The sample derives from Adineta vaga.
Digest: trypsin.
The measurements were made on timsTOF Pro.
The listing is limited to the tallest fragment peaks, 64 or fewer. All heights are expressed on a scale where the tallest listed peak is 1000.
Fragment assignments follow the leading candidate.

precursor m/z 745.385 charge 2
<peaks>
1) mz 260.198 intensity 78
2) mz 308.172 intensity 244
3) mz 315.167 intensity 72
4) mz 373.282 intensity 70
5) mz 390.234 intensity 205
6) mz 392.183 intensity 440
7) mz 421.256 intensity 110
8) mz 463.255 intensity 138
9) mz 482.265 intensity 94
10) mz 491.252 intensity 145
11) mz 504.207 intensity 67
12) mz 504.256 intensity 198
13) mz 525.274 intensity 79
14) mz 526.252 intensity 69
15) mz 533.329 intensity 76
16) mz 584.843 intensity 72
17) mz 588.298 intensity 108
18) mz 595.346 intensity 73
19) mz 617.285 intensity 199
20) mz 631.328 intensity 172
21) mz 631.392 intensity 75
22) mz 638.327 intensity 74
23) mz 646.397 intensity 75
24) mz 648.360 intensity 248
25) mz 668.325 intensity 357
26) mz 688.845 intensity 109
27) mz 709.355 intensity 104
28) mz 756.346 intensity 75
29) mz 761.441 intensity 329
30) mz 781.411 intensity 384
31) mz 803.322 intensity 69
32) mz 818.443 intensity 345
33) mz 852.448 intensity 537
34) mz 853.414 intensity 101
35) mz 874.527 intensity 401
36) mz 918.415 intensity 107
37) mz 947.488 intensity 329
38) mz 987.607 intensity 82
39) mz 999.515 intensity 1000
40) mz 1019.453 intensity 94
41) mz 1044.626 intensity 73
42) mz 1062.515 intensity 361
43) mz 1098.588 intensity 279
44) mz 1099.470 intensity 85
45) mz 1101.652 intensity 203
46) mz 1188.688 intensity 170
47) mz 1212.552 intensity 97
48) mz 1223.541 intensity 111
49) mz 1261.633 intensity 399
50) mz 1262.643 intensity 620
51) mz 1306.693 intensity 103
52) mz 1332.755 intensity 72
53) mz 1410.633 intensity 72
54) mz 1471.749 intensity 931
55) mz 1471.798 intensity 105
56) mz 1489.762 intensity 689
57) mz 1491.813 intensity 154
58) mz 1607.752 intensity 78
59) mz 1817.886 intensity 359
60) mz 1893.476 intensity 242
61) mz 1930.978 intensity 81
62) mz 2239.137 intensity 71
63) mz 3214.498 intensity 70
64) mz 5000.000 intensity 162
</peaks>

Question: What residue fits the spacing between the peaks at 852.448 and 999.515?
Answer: A gap of 147.067 fits phenylalanine (F), residue mass 147.068.

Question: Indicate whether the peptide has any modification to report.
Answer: None to report.

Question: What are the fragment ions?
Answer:
ion	m/z
y3+ +KDK	390.234
y5+ +YD	668.325
y6+ +L	781.411
y7+ +A	852.448
y8+ +F	999.515
y9+ +V	1098.588
y10+ +Y	1261.633
y10++	631.328
y11++ +D	688.845
b3+ +LDY	392.183
b4+ +V	491.252
b5+ +F	638.327
b6+ +A	709.355
a4+	463.255
prec+	1489.762
y10+ iso1	1262.643

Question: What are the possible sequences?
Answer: LDYVFALYDKDK (confidence 99%)

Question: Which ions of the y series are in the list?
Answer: y3, y5, y6, y7, y8, y9, y10 and y11.

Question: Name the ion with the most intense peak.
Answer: The ion observed at m/z 999.515 is y8+. It represents the last 8 residues (FALYDKDK), charge 1+.

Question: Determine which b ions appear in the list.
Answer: b3, b4, b5 and b6.

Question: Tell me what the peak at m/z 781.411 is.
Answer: The peak at m/z 781.411 is the ion y6+, which here means the last 6 residues (LYDKDK), charge 1+.